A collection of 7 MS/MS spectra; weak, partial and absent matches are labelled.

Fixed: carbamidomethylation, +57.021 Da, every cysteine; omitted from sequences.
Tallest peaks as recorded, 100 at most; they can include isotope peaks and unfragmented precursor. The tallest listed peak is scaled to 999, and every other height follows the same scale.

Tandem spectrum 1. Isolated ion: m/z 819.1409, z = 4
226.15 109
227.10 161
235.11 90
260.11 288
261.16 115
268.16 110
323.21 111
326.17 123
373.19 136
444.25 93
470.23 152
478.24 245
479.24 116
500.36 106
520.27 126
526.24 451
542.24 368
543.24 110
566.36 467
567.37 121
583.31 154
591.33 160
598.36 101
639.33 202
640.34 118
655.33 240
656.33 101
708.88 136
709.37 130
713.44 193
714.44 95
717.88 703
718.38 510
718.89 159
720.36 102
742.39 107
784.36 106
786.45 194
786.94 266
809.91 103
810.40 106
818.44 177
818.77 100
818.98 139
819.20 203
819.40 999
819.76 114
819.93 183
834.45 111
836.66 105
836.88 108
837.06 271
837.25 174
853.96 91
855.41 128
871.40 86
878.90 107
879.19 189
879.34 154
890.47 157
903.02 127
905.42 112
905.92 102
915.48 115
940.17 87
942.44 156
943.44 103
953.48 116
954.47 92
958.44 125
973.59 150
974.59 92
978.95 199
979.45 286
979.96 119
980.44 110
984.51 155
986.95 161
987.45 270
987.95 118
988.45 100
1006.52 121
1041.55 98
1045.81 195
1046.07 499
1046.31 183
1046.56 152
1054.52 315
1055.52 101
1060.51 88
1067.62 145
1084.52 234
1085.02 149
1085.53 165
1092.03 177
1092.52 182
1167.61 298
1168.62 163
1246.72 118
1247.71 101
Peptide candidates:
* [Acetyl]-DPGFMIIYSTKDYFNELILDDT[Phospho]DALLK at M+1 | toss-up, 55%
* [Acetyl]-DPGFMIIYSTKDY[Phospho]FNELILDDTDALLK at M+1 | long shot, 30%
Assigned peaks, assuming the first:
y9^2+ or y5-NH3	542.24
b10	1167.61
y2	260.11
b8	979.45
y11^2+	655.33
b10 M+1	1168.62
a2	227.10
y3	373.19
y7	855.41
y4	444.25

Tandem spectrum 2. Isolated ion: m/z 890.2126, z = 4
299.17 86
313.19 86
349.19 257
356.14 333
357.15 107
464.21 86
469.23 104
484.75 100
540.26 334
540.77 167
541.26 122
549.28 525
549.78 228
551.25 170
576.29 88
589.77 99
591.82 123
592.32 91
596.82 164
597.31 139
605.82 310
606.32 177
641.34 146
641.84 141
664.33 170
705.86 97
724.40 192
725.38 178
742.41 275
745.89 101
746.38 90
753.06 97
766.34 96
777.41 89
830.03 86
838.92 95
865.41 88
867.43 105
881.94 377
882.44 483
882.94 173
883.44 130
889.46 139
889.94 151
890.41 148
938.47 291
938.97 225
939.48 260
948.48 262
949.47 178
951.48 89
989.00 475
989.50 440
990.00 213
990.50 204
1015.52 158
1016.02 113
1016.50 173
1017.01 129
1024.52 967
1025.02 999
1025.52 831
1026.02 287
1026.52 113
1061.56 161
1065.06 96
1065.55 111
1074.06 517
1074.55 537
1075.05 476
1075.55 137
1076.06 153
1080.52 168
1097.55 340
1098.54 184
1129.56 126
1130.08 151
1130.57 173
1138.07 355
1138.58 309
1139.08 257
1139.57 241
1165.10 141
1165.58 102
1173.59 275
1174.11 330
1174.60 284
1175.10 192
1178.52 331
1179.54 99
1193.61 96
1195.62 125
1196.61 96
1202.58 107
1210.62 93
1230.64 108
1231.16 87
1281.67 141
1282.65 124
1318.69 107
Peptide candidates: unknown

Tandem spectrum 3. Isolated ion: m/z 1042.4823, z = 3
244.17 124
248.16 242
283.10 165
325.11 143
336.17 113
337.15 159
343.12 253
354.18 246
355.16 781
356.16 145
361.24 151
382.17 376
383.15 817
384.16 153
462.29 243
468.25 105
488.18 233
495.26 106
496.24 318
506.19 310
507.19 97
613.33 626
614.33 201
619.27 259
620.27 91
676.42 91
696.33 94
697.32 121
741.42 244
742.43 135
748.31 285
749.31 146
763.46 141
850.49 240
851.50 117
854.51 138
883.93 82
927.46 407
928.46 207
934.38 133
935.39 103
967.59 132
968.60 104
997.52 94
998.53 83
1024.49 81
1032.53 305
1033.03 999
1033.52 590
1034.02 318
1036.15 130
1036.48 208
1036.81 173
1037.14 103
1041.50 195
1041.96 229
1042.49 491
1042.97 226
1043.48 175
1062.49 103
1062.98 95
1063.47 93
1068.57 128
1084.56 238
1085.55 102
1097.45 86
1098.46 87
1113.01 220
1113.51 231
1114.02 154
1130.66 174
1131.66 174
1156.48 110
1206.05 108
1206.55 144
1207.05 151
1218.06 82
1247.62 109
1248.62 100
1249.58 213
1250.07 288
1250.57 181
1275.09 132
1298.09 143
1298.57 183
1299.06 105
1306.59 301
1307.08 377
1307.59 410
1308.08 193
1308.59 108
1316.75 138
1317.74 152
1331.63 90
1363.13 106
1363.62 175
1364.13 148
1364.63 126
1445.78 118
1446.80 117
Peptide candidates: unassigned

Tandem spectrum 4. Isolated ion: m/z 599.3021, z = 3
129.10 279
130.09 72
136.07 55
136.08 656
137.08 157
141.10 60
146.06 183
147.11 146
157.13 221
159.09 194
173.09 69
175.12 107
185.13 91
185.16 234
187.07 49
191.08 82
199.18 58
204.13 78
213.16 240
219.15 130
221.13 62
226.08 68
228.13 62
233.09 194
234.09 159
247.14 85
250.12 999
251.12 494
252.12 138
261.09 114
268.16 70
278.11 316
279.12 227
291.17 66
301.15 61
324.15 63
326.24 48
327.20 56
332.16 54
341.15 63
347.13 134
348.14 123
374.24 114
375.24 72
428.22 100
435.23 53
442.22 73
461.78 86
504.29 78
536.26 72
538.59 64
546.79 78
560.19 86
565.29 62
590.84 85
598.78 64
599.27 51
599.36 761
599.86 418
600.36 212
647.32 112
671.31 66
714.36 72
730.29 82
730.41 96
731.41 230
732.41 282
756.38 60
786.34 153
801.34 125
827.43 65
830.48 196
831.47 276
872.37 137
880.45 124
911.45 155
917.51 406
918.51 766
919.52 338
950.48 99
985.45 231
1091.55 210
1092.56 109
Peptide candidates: unknown

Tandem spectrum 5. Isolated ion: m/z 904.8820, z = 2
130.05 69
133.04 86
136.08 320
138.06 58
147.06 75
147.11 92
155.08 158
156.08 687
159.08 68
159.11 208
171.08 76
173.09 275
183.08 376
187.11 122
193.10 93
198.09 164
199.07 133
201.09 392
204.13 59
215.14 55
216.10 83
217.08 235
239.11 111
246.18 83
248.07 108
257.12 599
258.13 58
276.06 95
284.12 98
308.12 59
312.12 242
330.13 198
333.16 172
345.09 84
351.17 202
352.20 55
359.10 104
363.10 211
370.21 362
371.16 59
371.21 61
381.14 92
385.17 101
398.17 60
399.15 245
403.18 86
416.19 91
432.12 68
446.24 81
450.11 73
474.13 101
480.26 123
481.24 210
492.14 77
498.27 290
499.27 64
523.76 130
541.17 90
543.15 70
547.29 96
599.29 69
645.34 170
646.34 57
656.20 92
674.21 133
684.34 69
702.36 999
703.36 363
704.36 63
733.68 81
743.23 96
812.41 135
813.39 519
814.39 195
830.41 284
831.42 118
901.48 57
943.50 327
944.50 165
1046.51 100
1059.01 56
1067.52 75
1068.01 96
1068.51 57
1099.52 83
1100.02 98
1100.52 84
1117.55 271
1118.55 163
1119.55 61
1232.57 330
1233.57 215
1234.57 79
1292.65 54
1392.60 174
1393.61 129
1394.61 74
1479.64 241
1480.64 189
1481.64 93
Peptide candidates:
* SLEPM[Oxidation]AGQLS[Phospho]NSVAT[Phospho]K | likely, 65%
* SLEPM[Oxidation]AGQLSNS[Phospho]VAT[Phospho]K | long shot, 30%
Assigned peaks, assuming the first:
b7	702.36
b8-NH3	813.39
b2	201.09
b2-H2O	183.08
b7 M+1	703.36
b9	943.50
y4	498.27
b8	830.41
a2	173.09
y3	399.15
b3-H2O	312.12
y13	1479.64
y4-NH3 or y8-H2O^2+	481.24
b3	330.13
b8-NH3 M+1	814.39
y13 M+1	1480.64
b13-H2O	1392.60
b6	645.34
b9 M+1	944.50
b8-H2O	812.41
y4-H2O	480.26
b8 M+1	831.42
y1	147.11
y3-H2O	381.14
b7-H2O	684.34
y1-NH3	130.05
y4 M+1	499.27
b6 M+1	646.34

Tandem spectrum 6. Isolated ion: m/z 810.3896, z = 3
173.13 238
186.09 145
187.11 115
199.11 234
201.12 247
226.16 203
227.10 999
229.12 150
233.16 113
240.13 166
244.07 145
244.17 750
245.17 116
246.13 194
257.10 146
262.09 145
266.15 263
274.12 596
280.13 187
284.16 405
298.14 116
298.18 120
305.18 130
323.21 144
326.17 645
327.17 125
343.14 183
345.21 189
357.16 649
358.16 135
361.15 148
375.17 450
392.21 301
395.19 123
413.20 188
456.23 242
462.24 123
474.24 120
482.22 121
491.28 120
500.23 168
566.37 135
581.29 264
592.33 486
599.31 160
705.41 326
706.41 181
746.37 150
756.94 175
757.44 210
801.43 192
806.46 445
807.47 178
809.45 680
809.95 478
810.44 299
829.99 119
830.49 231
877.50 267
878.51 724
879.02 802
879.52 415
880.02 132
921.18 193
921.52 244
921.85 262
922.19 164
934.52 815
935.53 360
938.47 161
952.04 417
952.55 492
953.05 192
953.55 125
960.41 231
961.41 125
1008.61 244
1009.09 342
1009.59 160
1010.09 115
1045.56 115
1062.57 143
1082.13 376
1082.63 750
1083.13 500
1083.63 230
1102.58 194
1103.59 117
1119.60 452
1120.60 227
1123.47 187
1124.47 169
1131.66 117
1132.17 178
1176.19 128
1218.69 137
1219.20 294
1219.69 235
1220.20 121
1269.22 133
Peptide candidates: no peptide assigned

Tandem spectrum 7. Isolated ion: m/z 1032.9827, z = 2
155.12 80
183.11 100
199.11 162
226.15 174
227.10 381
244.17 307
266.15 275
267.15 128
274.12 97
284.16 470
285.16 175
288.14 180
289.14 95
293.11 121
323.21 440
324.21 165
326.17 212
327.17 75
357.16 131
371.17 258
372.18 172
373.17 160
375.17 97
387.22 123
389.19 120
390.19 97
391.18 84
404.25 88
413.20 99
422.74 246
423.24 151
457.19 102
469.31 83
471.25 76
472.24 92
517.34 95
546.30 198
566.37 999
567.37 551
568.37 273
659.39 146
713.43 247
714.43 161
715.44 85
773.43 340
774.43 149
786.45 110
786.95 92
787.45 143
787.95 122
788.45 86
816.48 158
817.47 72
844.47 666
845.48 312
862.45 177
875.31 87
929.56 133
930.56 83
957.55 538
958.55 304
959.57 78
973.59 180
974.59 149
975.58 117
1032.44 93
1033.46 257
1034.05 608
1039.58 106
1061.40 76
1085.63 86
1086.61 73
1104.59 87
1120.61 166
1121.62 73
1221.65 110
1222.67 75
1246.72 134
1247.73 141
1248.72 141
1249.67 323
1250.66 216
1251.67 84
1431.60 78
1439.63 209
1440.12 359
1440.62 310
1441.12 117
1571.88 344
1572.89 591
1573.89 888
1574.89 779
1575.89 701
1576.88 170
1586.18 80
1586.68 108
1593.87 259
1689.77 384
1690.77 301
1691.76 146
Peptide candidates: unassigned

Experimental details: The sample comes from Homo sapiens. Acquisition instrument: Q Exactive. Fragment m/z values are accurate only to about 0.5.